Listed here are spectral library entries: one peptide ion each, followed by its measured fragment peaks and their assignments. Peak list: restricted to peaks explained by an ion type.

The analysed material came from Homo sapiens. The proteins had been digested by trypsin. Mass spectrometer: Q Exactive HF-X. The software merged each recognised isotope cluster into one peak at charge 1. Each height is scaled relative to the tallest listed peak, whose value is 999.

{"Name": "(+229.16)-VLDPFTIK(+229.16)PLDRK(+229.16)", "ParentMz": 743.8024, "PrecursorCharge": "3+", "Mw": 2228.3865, "ms2": [[120.081, 113, "F immonium"], [230.171, 999, "cleaved tag"], [301.244, 239, "a1"], [329.240, 365, "b1"], [376.277, 185, "y1"], [442.324, 128, "b2"], [515.352, 47, "y2-17"], [532.378, 340, "y2"], [557.351, 801, "b3"], [816.522, 104, "internal-PFTIK(+229.16)"], [840.516, 69, "y5-17"], [857.544, 147, "y5"], [1214.803, 59, "y6"], [1372.865, 76, "b8"], [1428.934, 79, "y8"], [1656.032, 163, "y10-17"], [1673.057, 825, "y10"], [1698.028, 52, "b11"], [1788.083, 48, "y11"], [1901.169, 72, "y12"], [2229.400, 748, "precursor"]]}
Conf.: high